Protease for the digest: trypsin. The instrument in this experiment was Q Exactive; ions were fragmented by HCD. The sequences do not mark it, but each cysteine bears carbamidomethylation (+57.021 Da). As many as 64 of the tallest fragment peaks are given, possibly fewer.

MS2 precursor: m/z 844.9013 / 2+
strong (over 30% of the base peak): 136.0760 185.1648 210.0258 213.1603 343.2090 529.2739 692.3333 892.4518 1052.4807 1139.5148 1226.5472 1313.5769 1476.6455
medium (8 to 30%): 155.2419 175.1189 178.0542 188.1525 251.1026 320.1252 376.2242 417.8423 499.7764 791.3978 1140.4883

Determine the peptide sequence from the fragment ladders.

The precursor m/z of 844.9013 at charge 2+ translates to a neutral mass of 1687.788 Da.

In the y series, reading runs from the C-terminus and begins at water plus a proton (19.018):
y1 175.1189: +156.1011 = R
y3 343.2090: +168.0901 = possibly A + P (order not shown)
y ion 529.2739: +186.0649 = possibly W, or A + D, or E + G (order not shown)
y ion 692.3333: +163.0594 = Y
y ion 791.3978: +99.0645 = V
y ion 892.4518: +101.0540 = T
y ion 1052.4807: +160.0289 = C(+57.02)
y ion 1139.5148: +87.0341 = S
y ion 1226.5472: +87.0324 = S
y ion 1313.5769: +87.0297 = S
y ion 1476.6455: +163.0686 = Y
MH+ - last y ion: 212.15 = possibly L/I + V (order not shown)

Reading the b ions from the N-terminus, with a proton (1.007) as the start:
b2 213.1603: +212.1530 = possibly L/I + V (order not shown)
b3 376.2242: +163.0639 = Y

Putting the steps together: (212.1530 Da)YSSSCTVY(186.0649 Da)(168.0901 Da)R. This is not a full sequence.

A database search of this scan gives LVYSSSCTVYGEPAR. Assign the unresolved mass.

- LV: calculated 212.152, observed 212.1530
- GE: calculated 186.064, observed 186.0649
- PA: calculated 168.090, observed 168.0901
Calculated mass 1687.788 Da; observed 1687.788 Da.

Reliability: very high
Peak assignments: 136.0760 is immonium Y, 175.1189 is y1, 185.1648 is a2, 213.1603 is b2, 251.1026 is internal-YS, 343.2090 is y3, 376.2242 is b3, 529.2739 is y5, 692.3333 is y6, 791.3978 is y7, 892.4518 is y8, 1052.4807 is y9, 1139.5148 is y10, 1226.5472 is y11, 1313.5769 is y12, 1476.6455 is y13